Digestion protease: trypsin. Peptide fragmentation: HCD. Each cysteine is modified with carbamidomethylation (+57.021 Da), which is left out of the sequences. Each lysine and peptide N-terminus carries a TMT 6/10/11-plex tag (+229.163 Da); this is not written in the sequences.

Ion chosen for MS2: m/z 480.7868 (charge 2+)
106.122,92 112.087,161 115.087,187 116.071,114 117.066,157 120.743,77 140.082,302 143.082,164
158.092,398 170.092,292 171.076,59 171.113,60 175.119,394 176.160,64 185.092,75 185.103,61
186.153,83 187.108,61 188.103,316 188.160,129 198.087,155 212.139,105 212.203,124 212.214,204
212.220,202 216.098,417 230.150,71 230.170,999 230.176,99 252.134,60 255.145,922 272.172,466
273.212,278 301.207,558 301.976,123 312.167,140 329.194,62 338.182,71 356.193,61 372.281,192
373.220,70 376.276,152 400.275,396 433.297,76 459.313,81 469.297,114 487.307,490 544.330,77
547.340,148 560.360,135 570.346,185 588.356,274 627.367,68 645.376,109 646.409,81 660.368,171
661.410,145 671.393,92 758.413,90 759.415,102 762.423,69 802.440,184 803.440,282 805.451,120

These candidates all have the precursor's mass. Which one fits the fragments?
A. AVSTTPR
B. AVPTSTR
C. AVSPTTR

The answer is A.

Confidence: almost certain
Identified fragments: 112.087 [immonium R-NH3], 158.092 [y1-NH3], 175.119 [y1], 187.108 [internal-VS], 230.170 [tag ion], 255.145 [y2-NH3], 272.172 [y2], 273.212 [a1], 301.207 [b1], 356.193 [y3-NH3], 372.281 [a2], 373.220 [y3], 400.275 [b2], 459.313 [a3], 469.297 [b3-H2O], 487.307 [b3], 560.360 [a4], 570.346 [b4-H2O], 588.356 [b4], 660.368 [y6], 671.393 [b5-H2O]